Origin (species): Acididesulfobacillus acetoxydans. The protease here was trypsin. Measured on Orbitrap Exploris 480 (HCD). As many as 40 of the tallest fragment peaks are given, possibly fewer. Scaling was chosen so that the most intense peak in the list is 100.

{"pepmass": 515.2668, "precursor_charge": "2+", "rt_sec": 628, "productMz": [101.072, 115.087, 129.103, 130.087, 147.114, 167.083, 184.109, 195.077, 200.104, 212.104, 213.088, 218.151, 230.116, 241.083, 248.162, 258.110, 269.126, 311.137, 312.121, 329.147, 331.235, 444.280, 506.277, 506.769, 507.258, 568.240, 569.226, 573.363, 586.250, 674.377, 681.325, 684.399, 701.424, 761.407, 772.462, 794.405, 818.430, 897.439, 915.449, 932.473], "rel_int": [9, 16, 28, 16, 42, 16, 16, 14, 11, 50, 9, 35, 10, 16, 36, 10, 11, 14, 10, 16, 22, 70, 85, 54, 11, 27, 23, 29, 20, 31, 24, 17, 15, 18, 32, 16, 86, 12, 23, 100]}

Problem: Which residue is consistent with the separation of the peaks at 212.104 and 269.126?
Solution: The distance between the peaks is 57.022, which fits the residue mass of glycine (G), 57.021.

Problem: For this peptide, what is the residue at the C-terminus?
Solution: K (lysine).

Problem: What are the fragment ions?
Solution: 147.11 is y1; 248.16 is y2; 444.28 is y4; 674.38 is y6; 761.41 is y7; 818.43 is y8; 932.47 is y9; 212.10 is b2; 269.13 is b3; 586.25 is b6; 129.10 is y1-H2O; 130.09 is y1-NH3; 915.45 is y9-NH3; 195.08 is b2-NH3; 568.24 is b6-H2O; 569.23 is b6-NH3; 184.11 is a2

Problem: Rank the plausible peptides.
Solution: PNGSTEPVTK
P(correct): 99%

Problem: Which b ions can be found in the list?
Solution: b2, b3 and b6.